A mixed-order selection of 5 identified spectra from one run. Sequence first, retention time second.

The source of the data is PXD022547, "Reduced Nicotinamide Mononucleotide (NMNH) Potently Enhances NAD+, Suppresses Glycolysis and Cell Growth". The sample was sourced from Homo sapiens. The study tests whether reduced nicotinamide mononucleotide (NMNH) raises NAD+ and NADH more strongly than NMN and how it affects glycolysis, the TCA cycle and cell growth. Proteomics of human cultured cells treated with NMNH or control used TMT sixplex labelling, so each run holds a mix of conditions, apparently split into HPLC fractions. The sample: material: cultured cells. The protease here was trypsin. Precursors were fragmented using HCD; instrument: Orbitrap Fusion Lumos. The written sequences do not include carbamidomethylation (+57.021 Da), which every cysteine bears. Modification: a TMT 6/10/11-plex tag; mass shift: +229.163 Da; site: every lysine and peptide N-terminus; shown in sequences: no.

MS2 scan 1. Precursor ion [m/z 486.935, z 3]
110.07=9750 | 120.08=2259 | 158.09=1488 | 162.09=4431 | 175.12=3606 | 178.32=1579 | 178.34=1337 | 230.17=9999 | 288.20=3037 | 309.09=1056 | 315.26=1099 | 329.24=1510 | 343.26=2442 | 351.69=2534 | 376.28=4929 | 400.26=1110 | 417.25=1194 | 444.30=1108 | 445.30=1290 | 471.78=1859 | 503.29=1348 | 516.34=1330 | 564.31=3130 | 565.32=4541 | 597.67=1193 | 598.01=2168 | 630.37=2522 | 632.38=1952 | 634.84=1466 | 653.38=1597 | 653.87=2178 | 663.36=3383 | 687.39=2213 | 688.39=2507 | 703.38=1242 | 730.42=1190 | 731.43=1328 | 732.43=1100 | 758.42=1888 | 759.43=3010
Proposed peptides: {"ITADGAHFELR": "99%"}
Assignments: immonium H 110.07, immonium F 120.08, y1-17 158.09, y1 175.12, whole tag 230.17, y2 288.20, a1 315.26, b1 343.26, y3 417.25, b2 444.30, y4 564.31, b4 630.37, b5 687.39, b6 758.42
Eluted at 45.5 min

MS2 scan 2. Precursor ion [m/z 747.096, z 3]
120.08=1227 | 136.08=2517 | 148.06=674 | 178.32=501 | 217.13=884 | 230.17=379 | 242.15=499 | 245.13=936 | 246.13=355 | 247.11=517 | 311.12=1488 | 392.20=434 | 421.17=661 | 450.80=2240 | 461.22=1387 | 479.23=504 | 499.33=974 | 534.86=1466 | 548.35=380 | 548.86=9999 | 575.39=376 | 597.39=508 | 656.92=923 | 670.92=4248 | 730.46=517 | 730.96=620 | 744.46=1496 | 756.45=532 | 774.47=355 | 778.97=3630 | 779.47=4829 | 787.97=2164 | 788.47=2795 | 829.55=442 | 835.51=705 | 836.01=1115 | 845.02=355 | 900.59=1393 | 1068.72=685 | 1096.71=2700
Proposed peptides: {"EKLAPVPFFSLLQYE": "99%"}
Assignments: immonium F 120.08, immonium Y 136.08, y1 148.06, internal-PF-28 217.13, whole tag 230.17, internal-LQ 242.15, internal-PF 245.13, y2 311.12, internal-PFF 392.20, y3-18 421.17, b4(2+) 450.80, internal-PFFS 479.23, b5(2+) 499.33, b6(2+) 548.86, b7(2+) 597.39, b8(2+) 670.92, b9(2+) 744.46, b10-18(2+) 778.97, b10-18(2+) 13C 779.47, b10(2+) 787.97, b10(2+) 13C 788.47, b3 829.55, b11-18(2+) 835.51, b11-18(2+) 13C 836.01, b4 900.59, a6 1068.72, b6 1096.71
Eluted at 104.8 min

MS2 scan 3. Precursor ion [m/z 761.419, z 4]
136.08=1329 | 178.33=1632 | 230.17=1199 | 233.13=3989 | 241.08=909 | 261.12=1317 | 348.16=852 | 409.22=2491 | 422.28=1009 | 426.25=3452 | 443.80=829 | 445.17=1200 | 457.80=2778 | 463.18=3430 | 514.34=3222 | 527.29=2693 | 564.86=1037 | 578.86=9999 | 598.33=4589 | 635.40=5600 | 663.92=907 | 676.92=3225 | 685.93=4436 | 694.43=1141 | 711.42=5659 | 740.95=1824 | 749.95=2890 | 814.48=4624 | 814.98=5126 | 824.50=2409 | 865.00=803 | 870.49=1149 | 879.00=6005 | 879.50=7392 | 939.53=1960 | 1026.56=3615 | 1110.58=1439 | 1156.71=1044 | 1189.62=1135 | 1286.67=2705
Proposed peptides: {"KQQAIELTQEEPYSDIIATPGPR": "99%"}
Assignments: immonium Y 136.08, whole tag 230.17, internal-PY-28 233.13, internal-PY 261.12, internal-PYS 348.16, y4-17 409.22, b3(2+) 422.28, y4 426.25, b4(2+) 457.80, internal-PYSD 463.18, b5(2+) 514.34, y5 527.29, b6(2+) 578.86, y6 598.33, b7(2+) 635.40, b8-18(2+) 676.92, b8(2+) 685.93, y7 711.42, b9-18(2+) 740.95, b9(2+) 749.95, b10(2+) 814.48, b10(2+) 13C 814.98, y8 824.50, b11-17(2+) 870.49, b11(2+) 879.00, b11(2+) 13C 879.50, y9 939.53, y10 1026.56, b6 1156.71, y11 1189.62, y12 1286.67
Eluted at 67.8 min

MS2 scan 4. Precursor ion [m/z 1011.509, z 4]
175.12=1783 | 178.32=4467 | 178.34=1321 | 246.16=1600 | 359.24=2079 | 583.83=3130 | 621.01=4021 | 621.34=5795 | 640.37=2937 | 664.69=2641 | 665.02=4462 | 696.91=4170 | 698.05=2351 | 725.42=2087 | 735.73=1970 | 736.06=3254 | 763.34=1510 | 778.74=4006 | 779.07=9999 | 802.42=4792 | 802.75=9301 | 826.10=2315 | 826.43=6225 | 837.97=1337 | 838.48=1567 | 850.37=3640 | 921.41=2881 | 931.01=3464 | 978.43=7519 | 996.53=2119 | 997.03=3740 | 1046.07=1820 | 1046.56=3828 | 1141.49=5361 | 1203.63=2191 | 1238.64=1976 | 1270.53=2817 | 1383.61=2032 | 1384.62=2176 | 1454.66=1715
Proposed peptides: {"STDRVLGAHILGPGAGEMVNEAALALEYGASCEDIAR": "99%"}
Assignments: y1 175.12, y2 246.16, y3 359.24, b9(2+) 583.83, b17(3+) 621.01, b17(3+) 13C 621.34, b10(2+) 640.37, b18(3+) 664.69, b18(3+) 13C 665.02, b11(2+) 696.91, b12(2+) 725.42, b20(3+) 735.73, b20(3+) 13C 736.06, y6 763.34, b21(3+) 778.74, b21(3+) 13C 779.07, b22(3+) 802.42, b22(3+) 13C 802.75, b23(3+) 826.10, b23(3+) 13C 826.43, b15(2+) 837.97, b15(2+) 13C 838.48, y7 850.37, y8 921.41, b17(2+) 931.01, y9 978.43, b18(2+) 996.53, b18(2+) 13C 997.03, b19(2+) 1046.07, b19(2+) 13C 1046.56, y10 1141.49, b23(2+) 1238.64, y11 1270.53, y12 1383.61, y12 13C 1384.62, y13 1454.66
Eluted at 92.6 min

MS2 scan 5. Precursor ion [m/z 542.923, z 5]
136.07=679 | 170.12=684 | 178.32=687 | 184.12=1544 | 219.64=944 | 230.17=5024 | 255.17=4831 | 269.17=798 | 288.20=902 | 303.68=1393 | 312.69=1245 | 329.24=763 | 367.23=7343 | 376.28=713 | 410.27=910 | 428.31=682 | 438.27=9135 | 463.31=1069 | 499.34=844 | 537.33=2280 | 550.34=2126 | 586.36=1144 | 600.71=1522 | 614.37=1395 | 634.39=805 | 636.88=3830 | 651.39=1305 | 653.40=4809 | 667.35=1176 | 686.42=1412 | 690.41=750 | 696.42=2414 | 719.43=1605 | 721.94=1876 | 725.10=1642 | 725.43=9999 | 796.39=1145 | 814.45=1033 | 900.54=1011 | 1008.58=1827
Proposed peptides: {"HAVSEGTKAVTKYTSSK": "99%"}
Assignments: immonium Y 136.07, b1(2+) 184.12, b2(2+) 219.64, whole tag 230.17, b3(2+) 269.17, b4-18(2+) 303.68, b4(2+) 312.69, b1 367.23, y1 376.28, a2 410.27, b2 438.27, y2 463.31, b3 537.33, y3 550.34, y6(2+) 586.36, y10(3+) 600.71, y11(3+) 634.39, y7(2+) 636.88, y4 651.39, y12(3+) 653.40, y8(2+) 686.42, y13(3+) 696.42, y9(2+) 721.94, y14(3+) 725.43, y5 814.45
Eluted at 34.6 min